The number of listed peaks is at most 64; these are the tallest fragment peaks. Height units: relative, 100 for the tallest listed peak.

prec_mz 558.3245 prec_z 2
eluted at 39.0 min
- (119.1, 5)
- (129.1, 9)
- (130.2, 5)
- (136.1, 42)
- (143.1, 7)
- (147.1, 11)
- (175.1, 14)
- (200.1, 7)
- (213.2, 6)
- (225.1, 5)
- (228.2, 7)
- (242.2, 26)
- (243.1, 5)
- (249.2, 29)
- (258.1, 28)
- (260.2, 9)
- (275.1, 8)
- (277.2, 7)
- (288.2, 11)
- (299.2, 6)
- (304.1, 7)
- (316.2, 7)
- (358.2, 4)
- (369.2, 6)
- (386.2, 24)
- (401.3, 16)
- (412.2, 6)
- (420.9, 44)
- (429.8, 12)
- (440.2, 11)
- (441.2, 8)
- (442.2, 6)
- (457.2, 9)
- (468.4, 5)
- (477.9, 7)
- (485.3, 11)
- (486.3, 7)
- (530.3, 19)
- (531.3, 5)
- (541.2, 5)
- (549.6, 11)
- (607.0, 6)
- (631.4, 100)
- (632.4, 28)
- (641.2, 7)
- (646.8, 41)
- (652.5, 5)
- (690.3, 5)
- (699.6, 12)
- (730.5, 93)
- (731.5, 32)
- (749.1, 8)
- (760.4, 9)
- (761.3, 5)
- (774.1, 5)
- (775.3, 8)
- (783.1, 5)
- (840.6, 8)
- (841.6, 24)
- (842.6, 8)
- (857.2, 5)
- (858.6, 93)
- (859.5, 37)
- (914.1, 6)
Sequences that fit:
1) SGIQVTELLR: 99%
Modified residues: none
Explained intensity: 62%
From protein: tRNA uridine 5-carboxymethylaminomethyl modification enzyme MnmG (mnmG, B8I2A9)
Neutral mass: 1114.634 Da
Residues the ladder does not order: S1-I3
Peaks accounted for: 175.1 is y1 | 288.2 is y2 | 401.3 is y3 | 530.3 is y4 | 631.4 is y5 | 316.2 is y5^2 | 730.5 is y6 | 858.6 is y7 | 429.8 is y7^2 | 258.1 is b3 | 386.2 is b4 | 485.3 is b5 | 840.6 is y7-18 | 841.6 is y7-17 | 420.9 is y7-18^2 | 369.2 is b4-17 | 358.2 is a4 | 549.6 is parent-18^2 | 531.3 is y4 isotope | 632.4 is y5 isotope | 731.5 is y6 isotope | 842.6 is y7-17 isotope | 859.5 is y7 isotope

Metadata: Experimental condition: organism: Ruminiclostridium cellulolyticum + Desulfovibrio vulgaris + Methanospirillum hungatei + Methanosaeta concilii; strain: H10 + Hildenborough + JF-1 + GP6; material: cells (quad-culture cell pellet); medium: modified VM medium with 10 g/L cellulose. Digestion of the proteins employed trypsin. Tandem mass spectra were obtained on LTQ Orbitrap Elite by means of HCD fragmentation. Fragment m/z values are accurate only to about 0.5.